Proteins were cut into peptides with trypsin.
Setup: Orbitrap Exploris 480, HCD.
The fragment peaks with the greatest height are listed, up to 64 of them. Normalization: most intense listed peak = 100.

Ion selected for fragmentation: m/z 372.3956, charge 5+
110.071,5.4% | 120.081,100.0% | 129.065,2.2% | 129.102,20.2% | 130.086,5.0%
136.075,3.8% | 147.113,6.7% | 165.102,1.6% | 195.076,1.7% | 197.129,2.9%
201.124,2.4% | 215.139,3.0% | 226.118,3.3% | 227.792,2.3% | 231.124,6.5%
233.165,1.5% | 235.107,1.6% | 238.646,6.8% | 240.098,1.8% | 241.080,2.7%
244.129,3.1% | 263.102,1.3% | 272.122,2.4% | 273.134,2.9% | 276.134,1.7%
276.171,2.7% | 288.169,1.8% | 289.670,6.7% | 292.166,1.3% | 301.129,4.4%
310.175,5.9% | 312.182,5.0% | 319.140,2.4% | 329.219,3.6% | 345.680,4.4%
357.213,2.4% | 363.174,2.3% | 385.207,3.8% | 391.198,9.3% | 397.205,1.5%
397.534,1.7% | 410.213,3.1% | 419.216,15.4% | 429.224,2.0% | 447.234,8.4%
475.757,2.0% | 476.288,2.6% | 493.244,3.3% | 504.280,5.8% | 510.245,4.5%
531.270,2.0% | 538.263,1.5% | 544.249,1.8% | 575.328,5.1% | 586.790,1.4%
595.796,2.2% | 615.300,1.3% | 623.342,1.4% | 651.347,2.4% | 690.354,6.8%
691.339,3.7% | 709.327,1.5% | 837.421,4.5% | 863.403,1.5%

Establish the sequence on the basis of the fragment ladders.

The precursor, m/z 372.3956 with charge state 5+, has neutral mass 1856.942 Da.

The y ladder begins at 19.018 (water plus a proton) and is read from the C-terminus:
y1 147.113: +128.095 = K
y2 310.175: +163.062 = Y
y3 447.234: +137.059 = H
y4 575.328: +128.094 = K
y5 690.354: +115.026 = D
y6 837.421: +147.067 = F
The gap from the last y ion to the whole peptide (MH+) is 1020.53, which corresponds to an unassigned stretch

b ladder, starting at 1.007 for a proton, read from the N-terminus:
b2 276.171: +275.164 = possibly F + K (order not shown)
b3 391.198: +115.027 = D
b4 504.280: +113.082 = L/I
b5 651.347: +147.067 = F

Given the precursor mass, the b ion at 651.347 and the y ion at 837.421 break bonds that are 370.19 apart: an unassigned stretch

Reading, N- to C-terminus: (275.164 Da)DLF(370.19 Da)FDKHYK (unresolved stretches are given as masses). Leu and Ile weigh the same, so both are written L.

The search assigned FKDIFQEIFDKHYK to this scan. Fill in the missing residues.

275.164 Da is FK, whose residues add up to 275.163.
370.19 Da is QEI, whose residues add up to 370.185.
Calculated mass 1856.946 Da; observed 1856.942 Da.

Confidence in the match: 99%
Fragment ions: {"147.113": "y1", "310.175": "y2", "447.234": "y3", "575.328": "y4", "288.169": "y4^2+", "690.354": "y5", "345.680": "y5^2+", "837.421": "y6", "419.216": "y6^2+", "475.757": "y7^2+", "276.171": "b2", "391.198": "b3", "504.280": "b4", "651.347": "b5", "129.102": "y1-H2O", "130.086": "y1-NH3", "292.166": "y2-H2O", "429.224": "y3-H2O", "410.213": "y6-H2O^2+", "531.270": "y8-H2O^2+", "595.796": "y9-NH3^2+", "244.129": "b4-NH3^2+", "476.288": "a4", "235.107": "internal FD-CO", "263.102": "internal FD", "273.134": "internal HY-CO", "276.134": "internal FQ", "301.129": "internal HY", "357.213": "internal KDI", "544.249": "internal DKHY", "110.071": "imm H", "120.081": "imm F", "136.075": "imm Y"}